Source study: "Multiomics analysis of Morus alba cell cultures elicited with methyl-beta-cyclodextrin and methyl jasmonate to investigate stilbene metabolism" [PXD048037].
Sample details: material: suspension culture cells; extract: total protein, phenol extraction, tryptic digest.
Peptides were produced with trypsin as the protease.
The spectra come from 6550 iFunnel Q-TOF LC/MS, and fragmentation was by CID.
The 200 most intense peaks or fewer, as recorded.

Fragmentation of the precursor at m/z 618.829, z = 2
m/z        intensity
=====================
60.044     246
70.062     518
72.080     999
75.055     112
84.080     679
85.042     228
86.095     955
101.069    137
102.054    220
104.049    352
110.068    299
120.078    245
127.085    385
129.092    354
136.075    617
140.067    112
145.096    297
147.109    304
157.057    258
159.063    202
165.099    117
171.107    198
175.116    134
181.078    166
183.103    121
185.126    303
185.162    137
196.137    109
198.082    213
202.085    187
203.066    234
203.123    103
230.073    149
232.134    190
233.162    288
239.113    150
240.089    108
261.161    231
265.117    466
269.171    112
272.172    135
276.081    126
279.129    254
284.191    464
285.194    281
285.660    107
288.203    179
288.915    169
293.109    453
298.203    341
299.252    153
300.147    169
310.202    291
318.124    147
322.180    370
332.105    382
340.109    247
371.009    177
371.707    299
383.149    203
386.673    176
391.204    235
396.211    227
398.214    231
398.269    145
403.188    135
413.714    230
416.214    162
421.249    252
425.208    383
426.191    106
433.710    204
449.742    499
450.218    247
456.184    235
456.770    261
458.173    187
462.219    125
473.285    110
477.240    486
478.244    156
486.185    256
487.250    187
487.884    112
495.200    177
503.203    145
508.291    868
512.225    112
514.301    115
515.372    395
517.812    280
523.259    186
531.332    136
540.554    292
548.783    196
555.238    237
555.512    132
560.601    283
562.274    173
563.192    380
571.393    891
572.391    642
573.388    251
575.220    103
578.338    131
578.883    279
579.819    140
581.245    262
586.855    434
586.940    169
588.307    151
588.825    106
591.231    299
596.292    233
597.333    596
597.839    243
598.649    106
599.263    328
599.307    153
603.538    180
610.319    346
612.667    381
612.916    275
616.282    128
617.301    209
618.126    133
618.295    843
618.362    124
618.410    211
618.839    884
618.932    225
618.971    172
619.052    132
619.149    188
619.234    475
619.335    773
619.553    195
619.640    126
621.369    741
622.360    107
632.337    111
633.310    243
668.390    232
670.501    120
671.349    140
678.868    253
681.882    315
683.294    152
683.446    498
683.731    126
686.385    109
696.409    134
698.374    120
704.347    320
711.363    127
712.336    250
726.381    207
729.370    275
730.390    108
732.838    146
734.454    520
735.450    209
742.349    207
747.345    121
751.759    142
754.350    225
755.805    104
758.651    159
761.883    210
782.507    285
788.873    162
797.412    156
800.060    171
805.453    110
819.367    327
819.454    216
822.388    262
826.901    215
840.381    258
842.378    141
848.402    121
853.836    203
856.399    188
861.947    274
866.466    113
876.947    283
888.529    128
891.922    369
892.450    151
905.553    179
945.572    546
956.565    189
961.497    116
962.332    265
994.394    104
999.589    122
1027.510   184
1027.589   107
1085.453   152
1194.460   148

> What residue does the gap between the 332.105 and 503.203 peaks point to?
Measured gap 171.098 versus residue mass 171.101: a match to lysine (K) with carbamylation.

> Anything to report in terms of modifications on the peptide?
Yes. On the peptide: carbamylation on K4.

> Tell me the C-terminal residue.
R, that is, arginine.

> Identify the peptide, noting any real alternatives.
SDEK[Carbamyl]LLSVFR (prob. 0.90)

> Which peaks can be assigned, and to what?
175.116 = y1; 322.180 = y2; 421.249 = y3; 508.291 = y4; 621.369 = y5; 734.454 = y6; 905.553 = y7; 517.812 = y8++; 203.066 = b2; 332.105 = b3; 503.203 = b4; 616.282 = b5; 729.370 = b6; 888.529 = y7-NH3; 486.185 = b4-NH3; 599.263 = b5-NH3; 711.363 = b6-H2O; 712.336 = b6-NH3; 523.259 = b9-NH3++; 60.044 = a1; 610.319 = parent-NH3++; 72.080 = Imm-V; 86.095 = Imm-L/I; 102.054 = Imm-E; 120.078 = Imm-F

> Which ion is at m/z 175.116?
The peak at m/z 175.116 is assigned to y1, which represents the last residue (R), charge 1+.

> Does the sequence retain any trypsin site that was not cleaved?
Zero missed sites.

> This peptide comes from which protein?
5-methyltetrahydropteroyltriglutamate--homocysteine S-methyltransferase (A0A7M1Y783), residues 675 to 684 (other genes whose proteins hold it: 1).